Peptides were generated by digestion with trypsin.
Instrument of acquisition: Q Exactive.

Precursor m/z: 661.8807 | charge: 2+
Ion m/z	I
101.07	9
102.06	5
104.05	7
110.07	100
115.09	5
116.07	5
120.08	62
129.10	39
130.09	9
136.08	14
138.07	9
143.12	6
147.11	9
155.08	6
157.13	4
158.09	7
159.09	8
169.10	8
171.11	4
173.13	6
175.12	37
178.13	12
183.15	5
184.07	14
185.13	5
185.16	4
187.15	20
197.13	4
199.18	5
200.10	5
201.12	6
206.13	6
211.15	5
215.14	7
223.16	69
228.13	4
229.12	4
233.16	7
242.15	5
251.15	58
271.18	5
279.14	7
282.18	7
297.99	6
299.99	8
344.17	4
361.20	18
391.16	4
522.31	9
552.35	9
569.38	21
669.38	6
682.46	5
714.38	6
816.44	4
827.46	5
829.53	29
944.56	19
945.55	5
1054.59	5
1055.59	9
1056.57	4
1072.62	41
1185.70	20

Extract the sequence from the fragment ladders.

Precursor record: m/z 661.8807 | charge 2+ | neutral mass 1321.747 Da.

y series from the C-terminal end, starting value H2O + H+ (19.018):
y1 175.12: +156.10 = R
y? 569.38: +394.26 = an unread stretch
y? 682.46: +113.08 = L/I
y? 829.53: +147.07 = F
y? 944.56: +115.03 = D
y? 1072.62: +128.06 = Q
y? 1185.70: +113.08 = L/I
Gap between the last y ion and the whole peptide (MH+): 137.05 = H

These steps get as far as HLQDFL[394.26]R, leaving the gaps open. L is written for L/I.

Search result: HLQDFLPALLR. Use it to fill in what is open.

394.26 = PALL (calculated 394.258)
Its calculated mass is 1321.751 Da, and the precursor gives 1321.747.

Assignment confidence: near certain
Assigned peaks: 175.12 y1 | 569.38 y5 | 682.46 y6 | 829.53 y7 | 944.56 y8 | 1072.62 y9 | 1185.70 y10 | 251.15 b2 | 158.09 y1-NH3 | 271.18 y2-NH3 | 552.35 y5-NH3 | 1055.59 y9-NH3 | 361.20 b3-H2O | 223.16 a2 | 157.13 int(AL-CO) | 169.10 int(PA) | 183.15 int(LP-CO) | 185.13 int(AL) | 211.15 int(LP) | 242.15 int(LQ) | 282.18 int(LPA) | 391.16 int(QDF) | 101.07 imm(Q) | 110.07 imm(H) | 120.08 imm(F)